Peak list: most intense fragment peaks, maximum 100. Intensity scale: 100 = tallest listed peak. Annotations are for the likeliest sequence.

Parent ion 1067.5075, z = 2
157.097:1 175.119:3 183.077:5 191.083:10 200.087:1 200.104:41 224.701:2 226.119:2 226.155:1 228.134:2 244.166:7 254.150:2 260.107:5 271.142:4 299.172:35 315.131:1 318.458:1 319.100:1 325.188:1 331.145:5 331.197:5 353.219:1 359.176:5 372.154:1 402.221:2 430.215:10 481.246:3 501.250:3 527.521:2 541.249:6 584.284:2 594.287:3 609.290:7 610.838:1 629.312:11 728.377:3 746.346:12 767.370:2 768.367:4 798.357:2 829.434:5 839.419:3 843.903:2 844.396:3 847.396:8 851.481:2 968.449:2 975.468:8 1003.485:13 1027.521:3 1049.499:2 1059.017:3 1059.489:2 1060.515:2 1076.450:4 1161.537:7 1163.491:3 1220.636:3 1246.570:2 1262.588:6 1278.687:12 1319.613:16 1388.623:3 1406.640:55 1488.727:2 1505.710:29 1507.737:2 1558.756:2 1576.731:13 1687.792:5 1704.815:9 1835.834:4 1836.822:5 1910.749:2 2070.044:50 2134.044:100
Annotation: 244.17 = y2+; 331.20 = y3+; 609.29 = y5+; 746.35 = y6+; 847.40 = y7+; 975.47 = y8+; 1161.54 = y9+; 1262.59 = y10+; 1319.61 = y11+; 1406.64 = y12+; 1505.71 = y13+; 1576.73 = y14+; 1704.82 = y15+; 1835.83 = y16+; 200.10 = b2+; 299.17 = b3+; 430.22 = b4+; 629.31 = b6+; 728.38 = b7+; 226.16 = y2-H2O+; 1388.62 = y12-H2O+; 1558.76 = y14-H2O+; 1687.79 = y15-NH3+; 843.90 = y15-H2O++; 844.40 = y15-NH3++; 183.08 = b2-NH3+; 541.25 = b5-NH3+; 1507.74 = b14-H2O+; 402.22 = a4+; 228.13 = internal QV; 260.11 = internal MQ; 331.15 = internal MQA; 359.18 = internal QVM; 1836.82 = y16+ isotope
Top hit: AQVMQAVSGTWQTHYDSPK - firm
Modifications: none
Theoretical neutral mass: 2132.9949 Da
Precursor mass error: +2.6 ppm
Matched intensity: 56%
Bond coverage: 15 of 18
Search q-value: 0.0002
Stretches of unproven order: A1-Q2, Y15-D16, P18-K19

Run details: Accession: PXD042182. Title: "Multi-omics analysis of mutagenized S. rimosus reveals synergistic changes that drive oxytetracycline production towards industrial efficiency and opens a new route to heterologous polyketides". The analysed material came from Streptomyces rimosus subsp. rimosus. Conditions of this sample: material: cells. Proteolytic enzyme: trypsin. The instrument used was Q Exactive HF. Fragment peaks have been charge-reduced to 1+ wherever their charge could be determined.